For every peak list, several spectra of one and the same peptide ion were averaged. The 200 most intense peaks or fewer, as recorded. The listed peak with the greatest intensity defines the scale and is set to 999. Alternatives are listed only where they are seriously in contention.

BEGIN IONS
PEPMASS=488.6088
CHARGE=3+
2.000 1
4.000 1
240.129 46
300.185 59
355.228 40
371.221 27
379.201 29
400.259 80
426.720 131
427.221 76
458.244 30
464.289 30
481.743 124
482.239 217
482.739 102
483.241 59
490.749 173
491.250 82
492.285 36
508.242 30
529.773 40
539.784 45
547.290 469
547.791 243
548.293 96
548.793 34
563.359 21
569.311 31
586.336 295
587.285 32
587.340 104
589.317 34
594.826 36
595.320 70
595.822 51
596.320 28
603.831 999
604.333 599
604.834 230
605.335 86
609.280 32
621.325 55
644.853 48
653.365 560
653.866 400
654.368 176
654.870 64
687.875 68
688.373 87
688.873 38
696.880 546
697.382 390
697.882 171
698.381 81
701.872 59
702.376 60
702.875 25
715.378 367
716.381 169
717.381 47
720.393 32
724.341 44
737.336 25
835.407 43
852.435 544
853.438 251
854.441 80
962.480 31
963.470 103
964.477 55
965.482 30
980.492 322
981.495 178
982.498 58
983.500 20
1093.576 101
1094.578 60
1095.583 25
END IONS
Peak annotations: {"400.259": "y3 +RPK", "586.336": "y4 +W", "715.378": "y5 +E", "852.435": "y6 +H", "426.720": "y6^2", "980.492": "y7 +Q", "490.749": "y7^2", "1093.576": "y8 +I", "547.290": "y8^2", "603.831": "y9^2 +L", "653.365": "y10^2 +V", "696.880": "y11^2 +S", "371.221": "b4", "569.311": "y4-NH3", "835.407": "y6-NH3", "962.480": "y7-H2O", "963.470": "y7-NH3", "481.743": "y7-H2O^2", "482.239": "y7-NH3^2", "594.826": "y9-H2O^2", "595.320": "y9-NH3^2", "644.853": "y10-NH3^2", "687.875": "y11-H2O^2", "688.373": "y11-NH3^2", "240.129": "b3-H2O", "300.185": "internal SVL", "355.228": "internal LIQ", "379.201": "internal IQH", "492.285": "internal LIQH", "508.242": "internal IQHE", "609.280": "internal HEWR", "427.221": "y6^2 isotope", "482.739": "y7-NH3^2 isotope", "483.241": "y7-NH3^2 2nd isotope", "491.250": "y7^2 isotope", "547.791": "y8^2 isotope", "548.293": "y8^2 2nd isotope", "548.793": "y8^2 3rd isotope", "587.340": "y4 isotope", "595.822": "y9-NH3^2 isotope", "596.320": "y9-NH3^2 2nd isotope", "604.333": "y9^2 isotope", "604.834": "y9^2 2nd isotope", "605.335": "y9^2 3rd isotope", "653.866": "y10^2 isotope", "654.368": "y10^2 2nd isotope", "654.870": "y10^2 3rd isotope", "688.873": "y11-NH3^2 isotope", "697.382": "y11^2 isotope", "697.882": "y11^2 2nd isotope", "698.381": "y11^2 3rd isotope", "716.381": "y5 isotope", "717.381": "y5 2nd isotope", "853.438": "y6 isotope", "854.441": "y6 2nd isotope", "964.477": "y7-NH3 isotope", "965.482": "y7-NH3 2nd isotope", "981.495": "y7 isotope", "982.498": "y7 2nd isotope", "983.500": "y7 3rd isotope", "1094.578": "y8 isotope", "1095.583": "y8 2nd isotope"}
Peptide call: ASVLIQHEWRPK
Est. probability: 99%
Not ruled out: none
Intensity explained: 95% | Cleavages seen: 9 of 11 | Residues the ladder does not order: R10-K12

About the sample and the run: The sample is from Zea mays. Spectra were acquired by CID fragmentation.